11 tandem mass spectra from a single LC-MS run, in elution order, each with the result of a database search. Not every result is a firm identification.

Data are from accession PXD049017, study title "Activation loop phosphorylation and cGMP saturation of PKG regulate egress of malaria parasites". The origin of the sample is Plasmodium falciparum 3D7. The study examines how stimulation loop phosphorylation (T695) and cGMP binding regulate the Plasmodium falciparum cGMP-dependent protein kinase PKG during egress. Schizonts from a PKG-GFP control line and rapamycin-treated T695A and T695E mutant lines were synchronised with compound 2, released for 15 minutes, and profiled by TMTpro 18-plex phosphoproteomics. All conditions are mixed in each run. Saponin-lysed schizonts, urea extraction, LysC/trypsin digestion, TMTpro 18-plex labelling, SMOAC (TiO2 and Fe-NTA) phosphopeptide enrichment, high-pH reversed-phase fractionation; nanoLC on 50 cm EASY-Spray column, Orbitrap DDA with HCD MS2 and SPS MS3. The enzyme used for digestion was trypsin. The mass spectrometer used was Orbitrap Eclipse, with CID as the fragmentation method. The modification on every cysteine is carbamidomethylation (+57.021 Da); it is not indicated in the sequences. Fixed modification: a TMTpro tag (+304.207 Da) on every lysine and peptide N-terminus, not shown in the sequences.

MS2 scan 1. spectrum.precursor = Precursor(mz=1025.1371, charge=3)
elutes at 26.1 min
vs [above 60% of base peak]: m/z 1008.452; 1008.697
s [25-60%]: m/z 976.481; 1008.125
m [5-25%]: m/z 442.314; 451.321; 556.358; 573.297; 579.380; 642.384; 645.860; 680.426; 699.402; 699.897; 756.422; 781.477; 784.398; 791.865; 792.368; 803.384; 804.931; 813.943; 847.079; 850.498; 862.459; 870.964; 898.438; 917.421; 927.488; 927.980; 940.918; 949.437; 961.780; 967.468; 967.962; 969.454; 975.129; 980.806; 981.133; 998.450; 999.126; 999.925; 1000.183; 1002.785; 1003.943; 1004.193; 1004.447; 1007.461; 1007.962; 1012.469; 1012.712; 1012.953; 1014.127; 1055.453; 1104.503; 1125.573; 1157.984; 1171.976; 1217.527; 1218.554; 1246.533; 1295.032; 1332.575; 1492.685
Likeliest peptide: HNNNNNINNNDNNSNNS[Phospho]TTQK
Confidence in the match: 70%
Other candidates: HNNNNNINNNDNNS[Phospho]NNSTTQK (confidence 15%); another sequence or form (confidence 15%)
From protein: Uncharacterized protein (PF3D7_0704300, A0A143ZVW7); Position in protein: 1157-1177
Assignments, assuming the first:
451.321 → y1
579.380 → y2
680.426 → y3
781.477 → y4
784.398 → b4
898.438 → b5
1012.469 → b6
1125.573 → b7
791.865 → b11^2
949.437 → b14^2
850.498 → y5-H3PO4
940.918 → b14-NH3^2
792.368 → b11^2 iso1

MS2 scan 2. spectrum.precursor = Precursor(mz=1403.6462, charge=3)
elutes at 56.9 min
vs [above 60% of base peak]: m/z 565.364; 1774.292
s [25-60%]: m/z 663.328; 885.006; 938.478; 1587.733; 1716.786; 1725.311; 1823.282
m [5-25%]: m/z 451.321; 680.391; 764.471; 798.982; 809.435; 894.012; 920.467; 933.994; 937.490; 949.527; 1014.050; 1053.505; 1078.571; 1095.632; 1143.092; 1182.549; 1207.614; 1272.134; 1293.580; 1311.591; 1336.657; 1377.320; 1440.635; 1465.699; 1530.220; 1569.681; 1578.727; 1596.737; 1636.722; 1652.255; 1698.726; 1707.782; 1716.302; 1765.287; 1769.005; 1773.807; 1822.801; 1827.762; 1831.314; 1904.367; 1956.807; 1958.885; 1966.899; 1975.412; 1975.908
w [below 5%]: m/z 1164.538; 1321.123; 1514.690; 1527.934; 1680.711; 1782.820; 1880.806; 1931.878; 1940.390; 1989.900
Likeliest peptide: NEDKKS[Phospho]GDEEEEEEEEEEDEENNK
Confidence in the match: 99%
Precursor error: +2.3 ppm; From protein: DNA/RNA-binding protein ALBA2 (ALBA2, Q8IDN4); Position in protein: 93-116; Order taken from the database: N1-E2, S6-D8, E18-D19, E20-N22
Assignments:
451.321 → y1
565.364 → y2
937.490 → y5
1773.807 → y21^2
1831.314 → y22^2
663.328 → b3
1095.632 → b4
1527.934 → b5
764.471 → b5^2
933.994 → b8^2
1321.123 → b14^2
1514.690 → b17^2
1636.722 → b19^2
1822.801 → b22^2
920.467 → y5-NH3
1164.538 → y7-NH3
1293.580 → y8-NH3
1680.711 → y11-NH3
1765.287 → y21-NH3^2
798.982 → b6-H3PO4^2
1769.005 → b8-H3PO4
885.006 → b8-H3PO4^2
949.527 → b9-H3PO4^2
1014.050 → b10-H3PO4^2
1078.571 → b11-H3PO4^2
1143.092 → b12-H3PO4^2
1207.614 → b13-H3PO4^2
1272.134 → b14-H3PO4^2
1336.657 → b15-H3PO4^2
1465.699 → b17-H3PO4^2
1530.220 → b18-H3PO4^2
1587.733 → b19-H3PO4^2
1652.255 → b20-H3PO4^2
1716.786 → b21-H3PO4^2

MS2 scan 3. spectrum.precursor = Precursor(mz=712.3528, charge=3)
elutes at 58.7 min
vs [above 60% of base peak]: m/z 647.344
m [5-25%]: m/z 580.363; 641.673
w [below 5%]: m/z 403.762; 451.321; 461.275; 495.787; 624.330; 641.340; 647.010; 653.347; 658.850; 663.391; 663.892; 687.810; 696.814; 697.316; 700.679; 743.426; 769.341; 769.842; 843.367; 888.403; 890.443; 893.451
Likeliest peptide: TTS[Phospho]DVTTTNSYEK
Confidence in the match: 50%
Other candidates: TT[Phospho]SDVTTTNSYEK (confidence 20%); T[Phospho]TSDVTTTNSYEK (confidence 10%); another sequence or form (confidence 20%)
Assignments, assuming the first:
451.321 → y1
580.363 → y2
743.426 → y3
624.330 → y8^2
888.403 → b5

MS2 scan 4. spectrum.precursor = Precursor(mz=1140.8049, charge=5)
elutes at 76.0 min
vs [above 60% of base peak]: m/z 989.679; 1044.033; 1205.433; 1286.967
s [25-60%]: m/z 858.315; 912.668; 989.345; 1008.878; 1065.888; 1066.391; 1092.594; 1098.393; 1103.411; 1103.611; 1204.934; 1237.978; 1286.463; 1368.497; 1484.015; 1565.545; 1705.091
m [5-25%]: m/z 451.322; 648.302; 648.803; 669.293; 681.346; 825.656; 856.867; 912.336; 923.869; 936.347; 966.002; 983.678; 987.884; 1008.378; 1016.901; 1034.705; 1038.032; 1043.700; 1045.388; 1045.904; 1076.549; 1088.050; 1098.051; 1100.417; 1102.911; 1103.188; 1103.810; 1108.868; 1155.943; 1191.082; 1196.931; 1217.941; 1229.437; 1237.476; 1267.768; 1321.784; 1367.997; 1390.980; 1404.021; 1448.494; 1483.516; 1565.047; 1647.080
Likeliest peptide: HNNNHDDADYDDDEDDDDDDDDAYYDYDDCS[Phospho]DYS[Phospho]NDEYRK
Confidence in the match: 25%
Other candidates: HNNNHDDADYDDDEDDDDDDDDAYYDYDDCSDY[Phospho]SNDEY[Phospho]RK (confidence 20%); HNNNHDDADYDDDEDDDDDDDDAYYDYDDCS[Phospho]DYSNDEY[Phospho]RK (confidence 20%); HNNNHDDADYDDDEDDDDDDDDAYYDYDDCSDY[Phospho]S[Phospho]NDEYRK (confidence 5%); another sequence or form (confidence 30%)
Assignments, assuming the first:
451.322 → y1
648.302 → y7^2
1008.378 → y12^2
1065.888 → y13^2
1204.934 → y15^2
1286.463 → y16^2
1367.997 → y17^2
912.336 → y17^3
669.293 → b9^2
987.884 → b14^2
1102.911 → b16^2
1217.941 → b18^2
1483.516 → b23^2
989.345 → b23^3
1565.047 → b24^2
1043.700 → b24^3
1098.051 → b25^3
1016.901 → y13-H3PO4^2
1155.943 → y15-H3PO4^2
1237.476 → y16-H3PO4^2
648.803 → y7^2 iso1
912.668 → y17^3 iso1
989.679 → b23^3 iso1
1008.878 → y12^2 iso1
1044.033 → b24^3 iso1
1066.391 → y13^2 iso1
1103.411 → b16^2 iso1
1205.433 → y15^2 iso1
1237.978 → y16-H3PO4^2 iso1
1286.967 → y16^2 iso1
1368.497 → y17^2 iso1
1484.015 → b23^2 iso1
1565.545 → b24^2 iso1

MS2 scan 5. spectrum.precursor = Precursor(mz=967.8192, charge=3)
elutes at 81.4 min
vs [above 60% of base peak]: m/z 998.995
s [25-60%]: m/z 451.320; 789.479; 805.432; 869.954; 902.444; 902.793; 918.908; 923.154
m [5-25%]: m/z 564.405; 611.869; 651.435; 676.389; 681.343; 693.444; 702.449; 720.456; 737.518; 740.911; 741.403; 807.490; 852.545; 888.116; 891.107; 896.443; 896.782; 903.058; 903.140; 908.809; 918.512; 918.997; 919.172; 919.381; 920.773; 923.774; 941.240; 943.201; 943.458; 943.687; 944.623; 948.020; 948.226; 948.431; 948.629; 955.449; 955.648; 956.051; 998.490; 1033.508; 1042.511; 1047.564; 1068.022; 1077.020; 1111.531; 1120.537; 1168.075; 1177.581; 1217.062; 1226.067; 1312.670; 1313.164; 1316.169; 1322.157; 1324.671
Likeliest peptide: KINEEEEEEEESS[Phospho]SLK
Confidence in the match: 75%
Other candidates: KINEEEEEEEES[Phospho]SSLK (confidence 20%)
From protein: Transcription factor 25, putative (PF3D7_0506800, Q8I434); Position in protein: 20-35
Assignments, assuming the first:
451.320 → y1
564.405 → y2
651.435 → y3
737.518 → b1
611.869 → b5^2
676.389 → b6^2
740.911 → b7^2
805.432 → b8^2
869.954 → b9^2
998.995 → b11^2
1042.511 → b12^2
1226.067 → b15^2
720.456 → y4-H3PO4
807.490 → y5-H3PO4
1033.508 → b12-H2O^2
1077.020 → b13-H3PO4^2
1120.537 → b14-H3PO4^2
1217.062 → b15-H2O^2

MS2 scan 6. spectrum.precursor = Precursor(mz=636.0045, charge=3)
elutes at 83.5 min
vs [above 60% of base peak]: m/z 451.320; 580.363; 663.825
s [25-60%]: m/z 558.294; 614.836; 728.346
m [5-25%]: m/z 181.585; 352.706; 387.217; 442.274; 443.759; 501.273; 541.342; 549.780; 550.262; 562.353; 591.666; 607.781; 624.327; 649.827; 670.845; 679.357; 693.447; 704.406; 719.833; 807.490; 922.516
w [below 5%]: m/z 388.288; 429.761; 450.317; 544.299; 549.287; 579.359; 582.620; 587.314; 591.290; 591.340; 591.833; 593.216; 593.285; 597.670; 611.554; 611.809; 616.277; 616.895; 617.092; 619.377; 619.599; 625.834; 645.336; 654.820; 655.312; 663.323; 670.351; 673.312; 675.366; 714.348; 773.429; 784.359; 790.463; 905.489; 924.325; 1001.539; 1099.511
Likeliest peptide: HVYS[Phospho]LDNLEK
Confidence in the match: 99%
Precursor error: +1.2 ppm; From protein: Uncharacterized protein (PF3D7_1308400, C0H5A6); Position in protein: 1187-1196; Order taken from the database: S4-L5
Assignments:
451.320 → y1
580.363 → y2
693.447 → y3
807.490 → y4
922.516 → y5
442.274 → b1
541.342 → b2
704.406 → b3
352.706 → b3^2
1099.511 → b6
550.262 → b6^2
663.825 → b8^2
728.346 → b9^2
562.353 → y2-H2O
790.463 → y4-NH3
905.489 → y5-NH3
593.285 → y7-NH3^2
773.429 → b4-H3PO4
387.217 → b4-H3PO4^2
443.759 → b5-H3PO4^2
1001.539 → b6-H3PO4
501.273 → b6-H3PO4^2
558.294 → b7-H3PO4^2
614.836 → b8-H3PO4^2
654.820 → b8-H2O^2
655.312 → b8-NH3^2
679.357 → b9-H3PO4^2
719.833 → b9-NH3^2

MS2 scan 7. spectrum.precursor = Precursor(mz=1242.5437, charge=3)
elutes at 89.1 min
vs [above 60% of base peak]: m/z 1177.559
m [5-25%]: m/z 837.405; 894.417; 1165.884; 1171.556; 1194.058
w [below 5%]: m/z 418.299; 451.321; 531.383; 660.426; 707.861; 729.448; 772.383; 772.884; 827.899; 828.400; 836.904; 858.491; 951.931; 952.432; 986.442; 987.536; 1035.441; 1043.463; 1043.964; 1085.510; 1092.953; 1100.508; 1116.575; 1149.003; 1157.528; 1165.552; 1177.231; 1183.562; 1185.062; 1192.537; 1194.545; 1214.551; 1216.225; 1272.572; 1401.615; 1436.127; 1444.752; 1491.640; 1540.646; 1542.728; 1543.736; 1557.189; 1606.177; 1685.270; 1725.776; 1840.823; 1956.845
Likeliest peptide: IIES[Phospho]EEETNINS[Phospho]DDEEEEEEYQRK
Confidence in the match: 99%
Precursor error: +1.1 ppm; From protein: Histone chaperone domain-containing protein (PF3D7_1140200, Q8IHW3); Position in protein: 114-137; Order taken from the database: S4-E6, T8-N9, N11-S12, E17-R23
Assignments:
451.321 → y1
707.861 → y8^2
772.383 → y9^2
836.904 → y10^2
894.417 → y11^2
951.931 → y12^2
1149.003 → y15^2
418.299 → b1
531.383 → b2
660.426 → b3
1085.510 → b6
1214.551 → b7
1542.728 → b10
827.899 → y10-H2O^2
986.442 → y13-H3PO4^2
1043.463 → y14-H3PO4^2
729.448 → b4-H3PO4
858.491 → b5-H3PO4
987.536 → b6-H3PO4
1116.575 → b7-H3PO4
1444.752 → b10-H3PO4
1840.823 → b13-H3PO4
772.884 → y9^2 iso1
828.400 → y10-H2O^2 iso1
837.405 → y10^2 iso1
952.432 → y12^2 iso1
1043.964 → y14-H3PO4^2 iso1
1543.736 → b10 iso1

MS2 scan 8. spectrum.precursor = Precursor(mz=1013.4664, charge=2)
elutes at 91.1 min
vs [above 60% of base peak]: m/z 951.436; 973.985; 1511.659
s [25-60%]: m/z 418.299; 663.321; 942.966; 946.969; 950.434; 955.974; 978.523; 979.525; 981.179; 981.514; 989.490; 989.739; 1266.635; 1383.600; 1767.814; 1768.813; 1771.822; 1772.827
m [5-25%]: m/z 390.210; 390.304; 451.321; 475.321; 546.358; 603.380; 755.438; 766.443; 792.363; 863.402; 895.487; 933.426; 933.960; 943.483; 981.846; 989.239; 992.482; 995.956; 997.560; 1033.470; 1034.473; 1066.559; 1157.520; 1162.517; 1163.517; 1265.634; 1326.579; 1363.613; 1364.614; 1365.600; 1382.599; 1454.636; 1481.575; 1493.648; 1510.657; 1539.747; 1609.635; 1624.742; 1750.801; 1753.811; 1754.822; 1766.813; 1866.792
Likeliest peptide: LGAGYET[Phospho]SAESWGTGR
Confidence in the match: 95%
Precursor error: +0.8 ppm; From protein: Large ribosomal subunit protein uL4 (PF3D7_0507100, Q8I431); Position in protein: 56-71; Order taken from the database: S11-W12, G13-R16
Assignments:
390.210 → y4
663.321 → y6
792.363 → y7
863.402 → y8
950.434 → y9
418.299 → b1
475.321 → b2
546.358 → b3
603.380 → b4
766.443 → b5
895.487 → b6
1363.613 → b10
1033.470 → y10-H3PO4
1162.517 → y11-H3PO4
1382.599 → y13-H3PO4
1510.657 → y15-H3PO4
978.523 → b7-H3PO4
1265.634 → b10-H3PO4
390.304 → a1
979.525 → b7-H3PO4 iso1

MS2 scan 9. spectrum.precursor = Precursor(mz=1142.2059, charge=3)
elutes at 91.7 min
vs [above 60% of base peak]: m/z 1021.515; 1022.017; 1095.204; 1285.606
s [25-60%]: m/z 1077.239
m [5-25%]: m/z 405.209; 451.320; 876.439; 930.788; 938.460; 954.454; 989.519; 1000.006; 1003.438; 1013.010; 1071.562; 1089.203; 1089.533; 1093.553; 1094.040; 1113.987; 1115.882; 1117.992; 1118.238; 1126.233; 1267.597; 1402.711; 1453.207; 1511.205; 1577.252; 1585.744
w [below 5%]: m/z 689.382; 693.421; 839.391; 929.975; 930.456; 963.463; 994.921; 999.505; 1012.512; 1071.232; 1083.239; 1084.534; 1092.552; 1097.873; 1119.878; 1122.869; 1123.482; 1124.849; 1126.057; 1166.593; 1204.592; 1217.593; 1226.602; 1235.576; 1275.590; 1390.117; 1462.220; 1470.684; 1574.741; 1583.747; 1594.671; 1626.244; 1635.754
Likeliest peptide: NENVDIIANDQGNRTT[Phospho]PSYVAFTDTER
Confidence in the match: 85%
Other candidates: another sequence or form (confidence 15%)
Precursor error: +1.6 ppm; From protein: Heat shock 70 kDa protein (P11144); Position in protein: 34-60; Order taken from the database: N1-D5, I7-D10, Q11-T16, P17-Y19, A21-D24, T25-R27
Assignments:
405.209 → y3
839.391 → y7
938.460 → y8
1285.606 → y11
876.439 → b5
989.519 → b6
1402.711 → b10
1267.597 → y11-H2O
1003.438 → y17-NH3^2
1021.515 → b16-H3PO4^2
1235.576 → b19-NH3^2
1022.017 → b16-H3PO4^2 iso1

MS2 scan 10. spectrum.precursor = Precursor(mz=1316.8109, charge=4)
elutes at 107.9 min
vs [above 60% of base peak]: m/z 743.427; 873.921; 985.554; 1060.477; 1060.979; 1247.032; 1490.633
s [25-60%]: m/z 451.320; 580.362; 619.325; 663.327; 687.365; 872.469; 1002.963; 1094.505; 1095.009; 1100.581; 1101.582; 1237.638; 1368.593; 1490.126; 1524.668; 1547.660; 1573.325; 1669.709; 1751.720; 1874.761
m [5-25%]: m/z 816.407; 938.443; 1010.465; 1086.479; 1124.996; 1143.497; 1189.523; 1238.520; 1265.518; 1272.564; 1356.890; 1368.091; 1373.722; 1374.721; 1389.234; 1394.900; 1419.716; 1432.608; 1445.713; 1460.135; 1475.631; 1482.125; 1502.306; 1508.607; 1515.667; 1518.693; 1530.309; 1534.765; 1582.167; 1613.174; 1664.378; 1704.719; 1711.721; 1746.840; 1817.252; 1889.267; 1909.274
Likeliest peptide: ENDKYDEEDEEDEEDIEEDNMNY[Phospho]MDSIHDLEYEK
Confidence in the match: 50%
Other candidates: ENDKYDEEDEEDEEDIEEDNMNYMDS[Phospho]IHDLEYEK (confidence 50%)
From protein: Plasmodium RESA N-terminal domain-containing protein (PF3D7_0402100, Q8I205); Position in protein: 340-373
Assignments, assuming the first:
451.320 → y1
580.362 → y2
743.427 → y3
872.469 → y4
985.554 → y5
1100.581 → y6
1237.638 → y7
619.325 → y7^2
1086.479 → y14^2
1143.497 → y15^2
1265.518 → y17^2
663.327 → b3
1373.722 → b6
687.365 → b6^2
816.407 → b8^2
1746.840 → b9
873.921 → b9^2
938.443 → b10^2
1002.963 → b11^2
1060.477 → b12^2
1124.996 → b13^2
1189.523 → b14^2
1247.032 → b15^2
1368.091 → b17^2
1432.608 → b18^2
1490.126 → b19^2
1669.709 → b22^2
1534.765 → y10-H2O
1238.520 → b15-NH3^2
1060.979 → b12^2 iso1
1101.582 → y6 iso1
1368.593 → b17^2 iso1
1374.721 → b6 iso1
1490.633 → b19^2 iso1

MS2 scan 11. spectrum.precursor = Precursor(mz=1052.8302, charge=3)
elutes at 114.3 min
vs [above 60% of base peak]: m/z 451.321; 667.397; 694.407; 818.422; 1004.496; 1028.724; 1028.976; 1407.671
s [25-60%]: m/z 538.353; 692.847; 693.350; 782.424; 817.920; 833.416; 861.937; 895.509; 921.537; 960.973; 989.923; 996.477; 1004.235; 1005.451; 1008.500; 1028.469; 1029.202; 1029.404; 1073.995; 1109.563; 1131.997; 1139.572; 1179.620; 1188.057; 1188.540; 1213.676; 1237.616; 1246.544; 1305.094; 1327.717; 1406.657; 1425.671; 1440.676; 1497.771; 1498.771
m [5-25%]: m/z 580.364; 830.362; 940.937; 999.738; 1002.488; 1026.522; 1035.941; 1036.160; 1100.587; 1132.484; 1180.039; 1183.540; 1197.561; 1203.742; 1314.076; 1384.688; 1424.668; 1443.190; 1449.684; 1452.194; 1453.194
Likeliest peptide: EGPNMYIQFLHSS[Phospho]EEDIDESK
Confidence in the match: 70%
Other candidates: EGPNMYIQFLHS[Phospho]SEEDIDESK (confidence 25%)
From protein: DNA-directed RNA polymerase subunit (PF3D7_0318200, O77375); Position in protein: 213-233
Assignments, assuming the first:
451.321 → y1
538.353 → y2
667.397 → y3
782.424 → y4
895.509 → y5
1139.572 → y7
830.362 → y11^2
833.416 → b5
996.477 → b6
1109.563 → b7
1237.616 → b8
1384.688 → b9
1497.771 → b10
817.920 → b11^2
1073.995 → b15^2
1424.668 → y10-H3PO4
818.422 → b11^2 iso1
1425.671 → y10-H3PO4 iso1
1498.771 → b10 iso1